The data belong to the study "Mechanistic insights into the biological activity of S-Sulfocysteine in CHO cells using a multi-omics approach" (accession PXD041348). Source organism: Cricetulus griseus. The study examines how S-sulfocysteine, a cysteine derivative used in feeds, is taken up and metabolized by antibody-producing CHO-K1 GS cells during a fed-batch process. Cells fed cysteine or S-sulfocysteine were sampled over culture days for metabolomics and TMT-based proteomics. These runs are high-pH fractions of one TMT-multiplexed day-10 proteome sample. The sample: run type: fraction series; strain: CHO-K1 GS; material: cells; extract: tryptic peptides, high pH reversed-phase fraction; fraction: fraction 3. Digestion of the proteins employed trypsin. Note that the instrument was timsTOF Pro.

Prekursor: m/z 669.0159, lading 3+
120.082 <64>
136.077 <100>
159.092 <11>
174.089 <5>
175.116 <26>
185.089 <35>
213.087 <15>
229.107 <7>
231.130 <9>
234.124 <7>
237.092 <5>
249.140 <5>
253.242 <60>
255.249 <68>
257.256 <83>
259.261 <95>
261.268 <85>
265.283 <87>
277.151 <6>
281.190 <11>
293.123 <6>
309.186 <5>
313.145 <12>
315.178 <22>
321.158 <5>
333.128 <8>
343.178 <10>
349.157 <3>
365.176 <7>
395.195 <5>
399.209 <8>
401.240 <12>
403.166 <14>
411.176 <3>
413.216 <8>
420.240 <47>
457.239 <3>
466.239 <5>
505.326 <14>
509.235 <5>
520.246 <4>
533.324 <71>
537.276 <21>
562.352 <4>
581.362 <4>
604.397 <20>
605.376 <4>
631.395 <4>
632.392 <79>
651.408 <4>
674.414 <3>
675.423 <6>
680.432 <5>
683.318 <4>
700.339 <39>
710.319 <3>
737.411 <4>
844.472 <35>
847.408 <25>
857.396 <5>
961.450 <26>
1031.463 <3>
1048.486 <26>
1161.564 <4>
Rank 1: (tmtpro)-DLVPDLSNFYAQYR
Reliability: 99%
Calculated mass: 2004.0277 Da | Share of listed intensity explained: 46% | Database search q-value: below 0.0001 | Observed mass: 2004.026 Da | Residues the ladder does not order: P4-D5, Q12-Y13
Peak identities:
136.08	immonium Y
632.39	b3
533.32	b2
120.08	immonium F
420.24	b1
700.34	y5
844.47	b5
961.45	y7
1048.49	y8
175.12	y1
847.41	y6
537.28	y4
604.40	a3
213.09	int(PD)
505.33	a2
321.16	y2-NH3
466.24	y3
520.25	y4-NH3
1161.56	y9
683.32	y5-NH3
1031.46	y8-NH3